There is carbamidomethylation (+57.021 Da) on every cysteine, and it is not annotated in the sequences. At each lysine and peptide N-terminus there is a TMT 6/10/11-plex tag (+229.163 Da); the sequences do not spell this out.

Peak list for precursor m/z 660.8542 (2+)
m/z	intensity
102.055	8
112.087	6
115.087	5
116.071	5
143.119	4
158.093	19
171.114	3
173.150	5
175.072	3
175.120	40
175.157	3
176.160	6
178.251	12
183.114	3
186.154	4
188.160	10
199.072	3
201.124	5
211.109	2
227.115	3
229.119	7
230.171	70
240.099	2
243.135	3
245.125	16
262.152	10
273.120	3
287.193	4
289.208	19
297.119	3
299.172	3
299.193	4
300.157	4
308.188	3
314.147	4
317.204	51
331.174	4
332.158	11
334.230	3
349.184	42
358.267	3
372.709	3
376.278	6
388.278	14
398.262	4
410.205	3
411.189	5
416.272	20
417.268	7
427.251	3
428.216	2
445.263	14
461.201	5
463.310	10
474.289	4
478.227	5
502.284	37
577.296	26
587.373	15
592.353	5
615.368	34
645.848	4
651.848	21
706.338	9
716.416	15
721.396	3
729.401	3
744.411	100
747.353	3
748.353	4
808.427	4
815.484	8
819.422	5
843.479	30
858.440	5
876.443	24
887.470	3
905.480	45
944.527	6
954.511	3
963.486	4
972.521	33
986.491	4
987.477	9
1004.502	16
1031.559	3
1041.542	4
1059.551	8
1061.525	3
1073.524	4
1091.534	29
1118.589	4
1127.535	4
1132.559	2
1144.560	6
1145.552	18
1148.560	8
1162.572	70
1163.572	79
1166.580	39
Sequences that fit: {"SQGLQ(+0.98)VESSR": "99%"}
Modifications: deamidation on Q5 | Backbone bonds with an ion: 9 of 9 | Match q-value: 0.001 | Source protein: Translation initiation factor IF-2 (infB, Q24UI6) | Neutral mass: 1319.694 Da | Stretches of unproven order: none
Peak annotations: 102.055 -> E immonium, 112.087 -> R-NH3 immonium, 143.119 -> internal GL-CO, 158.093 -> y1-NH3, 171.114 -> internal GL, 175.072 -> internal SS, 175.120 -> y1, 201.124 -> internal Q(+0.98)V-CO, 229.119 -> internal Q(+0.98)V, 230.171 -> intact tag, 243.135 -> internal LQ(+0.98), 245.125 -> y2-NH3, 262.152 -> y2, 289.208 -> a1, 299.172 -> internal QGL, 300.157 -> internal GLQ(+0.98), 317.204 -> b1, 331.174 -> y3-H2O, 332.158 -> y3-NH3, 349.184 -> y3, 417.268 -> a2, 427.251 -> b2-H2O, 428.216 -> internal QGLQ(+0.98), 445.263 -> b2, 461.201 -> y4-NH3, 474.289 -> a3, 478.227 -> y4, 502.284 -> b3, 577.296 -> y5, 587.373 -> a4, 615.368 -> b4, 651.848 -> parent-H2O^2, 706.338 -> y6, 716.416 -> a5, 744.411 -> b5, 815.484 -> a6, 819.422 -> y7, 843.479 -> b6, 858.440 -> y8-H2O, 876.443 -> y8, 944.527 -> a7, 954.511 -> b7-H2O, 972.521 -> b7, 986.491 -> y9-H2O, 987.477 -> y9-NH3, 1004.502 -> y9, 1031.559 -> a8, 1041.542 -> b8-H2O, 1059.551 -> b8

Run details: Species of origin: Desulfitobacterium hafniense DCB-2. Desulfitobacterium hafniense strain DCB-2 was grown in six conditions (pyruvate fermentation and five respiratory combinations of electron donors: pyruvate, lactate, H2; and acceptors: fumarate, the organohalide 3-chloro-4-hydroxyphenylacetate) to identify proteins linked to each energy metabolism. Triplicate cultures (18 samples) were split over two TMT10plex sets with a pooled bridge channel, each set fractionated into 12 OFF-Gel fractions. Conditions of this sample: strain: DCB-2; material: cells; extract: OFF-Gel peptide fraction; fraction: 02. The proteins had been digested by trypsin. Instrument: Orbitrap Fusion Lumos, HCD.